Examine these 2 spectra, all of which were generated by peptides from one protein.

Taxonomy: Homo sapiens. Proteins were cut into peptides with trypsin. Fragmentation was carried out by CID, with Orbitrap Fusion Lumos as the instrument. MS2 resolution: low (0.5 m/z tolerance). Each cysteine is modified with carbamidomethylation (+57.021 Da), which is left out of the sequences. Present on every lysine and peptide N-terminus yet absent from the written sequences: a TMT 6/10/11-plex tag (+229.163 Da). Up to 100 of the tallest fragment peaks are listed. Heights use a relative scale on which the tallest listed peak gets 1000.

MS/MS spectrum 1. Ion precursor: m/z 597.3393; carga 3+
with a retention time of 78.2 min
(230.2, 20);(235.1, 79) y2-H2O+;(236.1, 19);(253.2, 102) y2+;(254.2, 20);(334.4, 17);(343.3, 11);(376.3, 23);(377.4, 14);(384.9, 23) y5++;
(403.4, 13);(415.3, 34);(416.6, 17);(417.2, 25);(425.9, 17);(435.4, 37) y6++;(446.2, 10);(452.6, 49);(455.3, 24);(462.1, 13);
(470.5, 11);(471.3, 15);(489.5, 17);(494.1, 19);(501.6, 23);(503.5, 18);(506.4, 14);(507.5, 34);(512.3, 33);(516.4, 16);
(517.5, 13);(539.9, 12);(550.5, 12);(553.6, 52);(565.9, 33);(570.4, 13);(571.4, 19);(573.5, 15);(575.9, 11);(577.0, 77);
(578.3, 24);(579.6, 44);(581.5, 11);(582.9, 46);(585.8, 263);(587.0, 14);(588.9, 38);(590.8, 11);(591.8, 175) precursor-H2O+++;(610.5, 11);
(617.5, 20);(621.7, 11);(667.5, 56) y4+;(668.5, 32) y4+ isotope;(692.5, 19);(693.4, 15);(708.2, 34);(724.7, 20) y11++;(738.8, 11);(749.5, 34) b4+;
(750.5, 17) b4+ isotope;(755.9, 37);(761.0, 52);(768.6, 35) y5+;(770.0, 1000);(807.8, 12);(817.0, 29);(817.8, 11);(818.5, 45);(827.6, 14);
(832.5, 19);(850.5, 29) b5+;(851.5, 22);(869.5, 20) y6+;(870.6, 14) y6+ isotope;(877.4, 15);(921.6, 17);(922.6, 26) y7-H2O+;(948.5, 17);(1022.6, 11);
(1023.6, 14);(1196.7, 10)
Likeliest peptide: IYWGTATTGKPH
How sure: 99%
Competing matches: none

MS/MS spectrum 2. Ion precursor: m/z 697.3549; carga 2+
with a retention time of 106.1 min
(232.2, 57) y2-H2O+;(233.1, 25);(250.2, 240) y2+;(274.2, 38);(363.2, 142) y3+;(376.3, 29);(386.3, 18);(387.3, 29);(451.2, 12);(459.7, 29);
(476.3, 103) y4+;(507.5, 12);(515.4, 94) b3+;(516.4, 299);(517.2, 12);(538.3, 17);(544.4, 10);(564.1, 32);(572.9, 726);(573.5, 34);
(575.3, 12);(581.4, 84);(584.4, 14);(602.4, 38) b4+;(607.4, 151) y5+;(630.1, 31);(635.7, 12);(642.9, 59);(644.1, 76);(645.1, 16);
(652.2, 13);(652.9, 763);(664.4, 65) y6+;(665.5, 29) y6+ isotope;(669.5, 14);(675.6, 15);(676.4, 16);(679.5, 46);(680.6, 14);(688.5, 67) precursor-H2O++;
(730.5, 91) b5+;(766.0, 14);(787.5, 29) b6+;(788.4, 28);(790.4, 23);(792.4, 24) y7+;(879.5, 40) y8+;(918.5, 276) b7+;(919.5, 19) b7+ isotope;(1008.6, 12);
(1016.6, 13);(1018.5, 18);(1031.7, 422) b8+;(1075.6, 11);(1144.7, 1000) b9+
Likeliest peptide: GVESQGMLLCA
How sure: 99%
Competing matches: none

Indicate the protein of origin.
Tyrosine--tRNA ligase, cytoplasmic (YARS1, P54577).

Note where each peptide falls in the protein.
IYWGTATTGKPH (38-49), GVESQGMLLCA (433-443).

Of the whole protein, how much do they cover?
Coverage by residue: 23 of 528 (4%).